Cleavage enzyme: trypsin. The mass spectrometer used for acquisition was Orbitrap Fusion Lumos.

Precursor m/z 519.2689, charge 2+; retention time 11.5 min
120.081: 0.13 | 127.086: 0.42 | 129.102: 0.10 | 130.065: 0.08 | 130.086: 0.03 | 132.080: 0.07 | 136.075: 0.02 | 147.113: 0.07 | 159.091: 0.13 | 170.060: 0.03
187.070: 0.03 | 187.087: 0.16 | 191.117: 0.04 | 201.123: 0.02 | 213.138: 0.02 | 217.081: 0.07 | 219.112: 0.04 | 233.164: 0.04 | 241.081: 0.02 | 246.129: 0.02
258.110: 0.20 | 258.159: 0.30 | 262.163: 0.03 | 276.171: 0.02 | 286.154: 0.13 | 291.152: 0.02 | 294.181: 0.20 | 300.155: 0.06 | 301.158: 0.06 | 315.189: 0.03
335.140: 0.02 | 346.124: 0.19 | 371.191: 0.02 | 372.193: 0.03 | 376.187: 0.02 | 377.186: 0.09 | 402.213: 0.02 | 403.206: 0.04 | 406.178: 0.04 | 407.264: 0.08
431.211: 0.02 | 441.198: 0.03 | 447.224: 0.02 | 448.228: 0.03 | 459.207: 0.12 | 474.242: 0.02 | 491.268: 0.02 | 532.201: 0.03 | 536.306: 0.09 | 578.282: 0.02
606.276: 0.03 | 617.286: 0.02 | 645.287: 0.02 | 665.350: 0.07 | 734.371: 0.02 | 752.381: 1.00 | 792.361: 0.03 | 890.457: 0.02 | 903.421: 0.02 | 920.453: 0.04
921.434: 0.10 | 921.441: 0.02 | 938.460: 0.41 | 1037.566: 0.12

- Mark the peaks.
  Imm-F = 120.081, y1-H2O = 129.102, y1-NH3 = 130.086, y1 = 147.113, Imm-W = 159.091, int SE = 217.081, a2 = 258.159, y2-H2O = 276.171, b2 = 286.154, y2 = 294.181, int SEE = 346.124, y3 = 407.264, int SEEL = 459.207, int WSEE = 532.201, y4 = 536.306, y5 = 665.350, y6-H2O = 734.371, y6 = 752.381, y7-H2O = 920.453, y7-NH3 = 921.434, y7 = 938.460

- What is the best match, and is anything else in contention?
  1) VWSEELFK: near certain, 99%